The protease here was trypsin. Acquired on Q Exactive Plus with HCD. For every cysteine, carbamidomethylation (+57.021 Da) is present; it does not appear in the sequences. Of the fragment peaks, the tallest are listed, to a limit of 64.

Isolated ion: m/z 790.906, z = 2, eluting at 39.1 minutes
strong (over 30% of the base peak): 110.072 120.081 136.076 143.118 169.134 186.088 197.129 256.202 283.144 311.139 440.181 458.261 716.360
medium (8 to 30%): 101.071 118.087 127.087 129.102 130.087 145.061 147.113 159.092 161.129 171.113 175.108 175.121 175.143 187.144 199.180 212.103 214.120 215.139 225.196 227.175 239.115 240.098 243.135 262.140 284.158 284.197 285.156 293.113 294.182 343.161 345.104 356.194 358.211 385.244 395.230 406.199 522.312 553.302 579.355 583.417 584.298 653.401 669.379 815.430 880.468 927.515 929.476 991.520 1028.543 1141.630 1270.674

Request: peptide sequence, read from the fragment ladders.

The precursor at m/z 790.906 with charge 2+ has a neutral mass of 1579.797 Da.

y series | from C-terminus | start H2O + H+ (19.018):
y1 147.113: +128.095 = K
y2 294.182: +147.069 = F
y3 395.230: +101.048 = T
y5 553.302: +158.072 = possibly A + S, or G + T (order not shown)
y6 716.360: +163.058 = Y
y7 815.430: +99.070 = V
y8 929.476: +114.046 = N
y9 1028.543: +99.067 = V
y10 1141.630: +113.087 = L/I
y11 1270.674: +129.044 = E
Delta (MH+ - last y): 310.13 = possibly F + Y (order not shown)

b series, read from the N-terminus, starting from a proton (1.007):
b2 311.139: +310.132 = possibly F + Y (order not shown)
b3 440.181: +129.042 = E

From these steps alone: [310.132]ELVNVY[158.072]TFK. Read L as L or I.

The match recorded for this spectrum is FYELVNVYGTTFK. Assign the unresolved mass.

The gap of 310.132 is FY, calculated 310.132.
The gap of 158.072 is GT, calculated 158.069.
Total: 1579.792 Da calculated, 1579.797 Da from the precursor.

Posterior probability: 99%
What each peak is: 147.113 [y1], 294.182 [y2], 395.230 [y3], 553.302 [y5], 716.360 [y6], 815.430 [y7], 929.476 [y8], 1028.543 [y9], 1141.630 [y10], 1270.674 [y11], 311.139 [b2], 440.181 [b3], 129.102 [y1-H2O], 130.087 [y1-NH3], 283.144 [a2], 406.199 [int. YEL], 120.081 [imm(F)], 136.076 [imm(Y)]